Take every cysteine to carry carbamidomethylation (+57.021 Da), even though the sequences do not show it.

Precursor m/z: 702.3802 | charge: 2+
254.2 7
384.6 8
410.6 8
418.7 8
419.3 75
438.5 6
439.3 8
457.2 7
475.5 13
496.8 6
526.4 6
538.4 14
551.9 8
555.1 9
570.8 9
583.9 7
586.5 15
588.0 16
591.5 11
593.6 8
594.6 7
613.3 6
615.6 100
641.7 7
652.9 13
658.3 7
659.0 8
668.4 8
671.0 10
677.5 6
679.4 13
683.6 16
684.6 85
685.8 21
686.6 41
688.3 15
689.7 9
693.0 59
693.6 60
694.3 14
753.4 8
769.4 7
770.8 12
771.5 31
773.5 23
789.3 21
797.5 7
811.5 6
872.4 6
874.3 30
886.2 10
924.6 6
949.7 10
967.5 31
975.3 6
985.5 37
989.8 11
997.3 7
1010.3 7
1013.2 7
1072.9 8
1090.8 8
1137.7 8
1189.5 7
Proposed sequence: LTVTDTSAPVPFR
Probability correct: 99%
Chemical formula: C63H102N16O20 | Error: +0.2 ppm | Protein: PA14 domain-containing protein (BN1708_009922, A0A0G4KMF5) | Taxon: Verticillium longisporum | Order taken from the database: L1-T2, V3-T4, P9-V10, P11-R13
Fragment assignments:
254.2 7 unknown
384.6 8 unknown
410.6 8 unknown
418.7 8 unknown
419.3 75 y3
438.5 6 unknown
439.3 8 unknown
457.2 7 unknown
475.5 13 unknown
496.8 6 unknown
526.4 6 unknown
538.4 14 unknown
551.9 8 unknown
555.1 9 unknown
570.8 9 unknown
583.9 7 unknown
586.5 15 y11-H2O++
588.0 16 unknown
591.5 11 unknown
593.6 8 unknown
594.6 7 unknown
613.3 6 b6-H2O
615.6 100 y5
641.7 7 unknown
652.9 13 unknown
658.3 7 unknown
659.0 8 unknown
668.4 8 unknown
671.0 10 unknown
677.5 6 unknown
679.4 13 unknown
683.6 16 unknown
684.6 85 unknown
685.8 21 unknown
686.6 41 y6
688.3 15 unknown
689.7 9 unknown
693.0 59 unknown
693.6 60 p-H2O++
694.3 14 unknown
753.4 8 unknown
769.4 7 unknown
770.8 12 unknown
771.5 31 b8-H2O
773.5 23 y7
789.3 21 b8
797.5 7 unknown
811.5 6 unknown
872.4 6 unknown
874.3 30 y8
886.2 10 unknown
924.6 6 unknown
949.7 10 unknown
967.5 31 b10-H2O
975.3 6 unknown
985.5 37 b10
989.8 11 y9
997.3 7 unknown
1010.3 7 unknown
1013.2 7 unknown
1072.9 8 unknown
1090.8 8 unknown
1137.7 8 unknown
1189.5 7 y11

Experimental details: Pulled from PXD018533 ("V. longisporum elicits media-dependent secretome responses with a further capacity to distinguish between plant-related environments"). Biological source: Verticillium longisporum. Recorded for this sample: strain: Vl43; material: culture supernatant (exoproteome); medium: simulated xylem medium; time: 4 days in test medium after 4 days pre-culture. Protein cleavage by trypsin. The mass spectrometer used was LTQ Orbitrap Velos, with CID as the fragmentation method. Fragment m/z values are accurate only to about 0.5.